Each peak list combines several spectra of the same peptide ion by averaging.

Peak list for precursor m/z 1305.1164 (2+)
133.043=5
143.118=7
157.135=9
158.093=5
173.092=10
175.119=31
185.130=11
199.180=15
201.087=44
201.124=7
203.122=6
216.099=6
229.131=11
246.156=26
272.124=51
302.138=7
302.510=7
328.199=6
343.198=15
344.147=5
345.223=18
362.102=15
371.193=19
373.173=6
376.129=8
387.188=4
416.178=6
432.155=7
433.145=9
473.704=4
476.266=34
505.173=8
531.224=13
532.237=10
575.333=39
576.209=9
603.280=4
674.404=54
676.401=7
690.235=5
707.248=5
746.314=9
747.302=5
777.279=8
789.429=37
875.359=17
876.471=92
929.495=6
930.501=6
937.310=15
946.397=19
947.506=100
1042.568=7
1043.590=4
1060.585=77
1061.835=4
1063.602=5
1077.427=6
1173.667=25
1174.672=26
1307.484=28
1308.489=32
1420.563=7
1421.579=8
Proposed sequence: AEAVC[Carbamidomethyl]SQEAM[Oxidation]DDIILASDVVMVAR (99%)
Modified residues: carbamidomethylation on C5 and oxidation on M10; Monoisotopic mass: 2608.2183 Da; Explained intensity: 70%; Cleavages seen: 17 of 23; Order not shown by the fragments: A1-E2, S6-Q7, M10-I13, A16-S17
Peak labels: {"y1": 175.119, "y2": 246.156, "y3": 345.223, "y4": 476.266, "y5": 575.333, "y6": 674.404, "y7": 789.429, "y9": 947.506, "y10": 1060.585, "y11": 1173.667, "b2": 201.087, "b3": 272.124, "b4": 371.193, "b5": 531.224, "b7": 746.314, "b8": 875.359, "b9": 946.397, "y1-NH3": 158.093, "y2-NH3": 229.131, "y3-NH3": 328.199, "y9-H2O": 929.495, "y10-H2O": 1042.568, "a2": 173.092, "a4": 343.198, "internal LA-CO": 157.135, "internal LA": 185.130, "internal SQ": 216.099, "internal SDV": 302.138, "internal DDI": 344.147, "internal ASDV": 373.173, "internal C[Carbamidomethyl]SQ": 376.129, "internal LASD": 387.188, "internal SQEA": 416.178, "internal C[Carbamidomethyl]SQE": 505.173, "imm. C(cam)": 133.043, "y9-H2O 13C": 930.501, "y11 13C": 1174.672}

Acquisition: The sample under study is from Escherichia coli. The fragmentation method was HCD.